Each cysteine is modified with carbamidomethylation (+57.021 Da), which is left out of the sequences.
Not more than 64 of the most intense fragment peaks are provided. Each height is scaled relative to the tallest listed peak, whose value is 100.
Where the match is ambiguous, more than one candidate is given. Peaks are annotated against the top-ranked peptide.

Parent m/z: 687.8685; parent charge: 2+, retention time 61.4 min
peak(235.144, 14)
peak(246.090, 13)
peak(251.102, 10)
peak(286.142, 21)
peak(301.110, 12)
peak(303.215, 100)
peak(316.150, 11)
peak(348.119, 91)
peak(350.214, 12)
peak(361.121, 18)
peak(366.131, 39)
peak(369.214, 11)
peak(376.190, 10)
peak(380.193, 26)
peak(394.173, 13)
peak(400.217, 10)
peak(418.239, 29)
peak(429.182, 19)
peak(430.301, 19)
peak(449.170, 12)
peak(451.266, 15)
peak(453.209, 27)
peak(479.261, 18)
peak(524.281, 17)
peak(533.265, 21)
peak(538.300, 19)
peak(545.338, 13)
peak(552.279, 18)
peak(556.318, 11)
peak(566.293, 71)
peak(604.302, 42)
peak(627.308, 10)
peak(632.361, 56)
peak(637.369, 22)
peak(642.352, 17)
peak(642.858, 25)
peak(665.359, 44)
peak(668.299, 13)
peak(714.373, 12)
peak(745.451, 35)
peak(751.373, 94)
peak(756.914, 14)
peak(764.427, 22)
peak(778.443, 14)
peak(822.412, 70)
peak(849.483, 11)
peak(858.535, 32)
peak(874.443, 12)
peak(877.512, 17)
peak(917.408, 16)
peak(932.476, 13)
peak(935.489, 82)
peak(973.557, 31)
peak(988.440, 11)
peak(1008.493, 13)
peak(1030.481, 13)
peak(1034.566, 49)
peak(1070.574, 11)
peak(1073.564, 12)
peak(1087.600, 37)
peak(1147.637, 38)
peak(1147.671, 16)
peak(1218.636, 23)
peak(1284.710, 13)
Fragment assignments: y4 (430.301) | y5 (545.338) | y6 (632.361) | y7 (745.451) | y8 (858.535) | y9 (973.557) | y10 (1087.600) | y11 (1218.636) | y10-NH3 (1070.574)
ID: GVMNDLLSDGLLK (confidence 99%)
Elemental formula: C59H103N15O20S
Theoretical neutral mass: 1373.7225 Da
Precursor mass error: -0.0 ppm
Matched intensity: 15%
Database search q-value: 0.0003
Probably mixed in: DSYVSVEHLVLAFADDKR (3+), giving y2 (303.215) | b3 (366.131) | y3 (418.239) | y4 (533.265) | y5 (604.302) | y6 (751.373) | y7 (822.412) | y8 (935.489) | b9 (1030.481) | y9 (1034.566) | y11 (1284.710)

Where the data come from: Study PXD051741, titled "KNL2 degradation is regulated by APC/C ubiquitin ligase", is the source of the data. The sample derives from Arabidopsis thaliana. The proteins underwent trypsin digestion. Acquisition was done on maXis.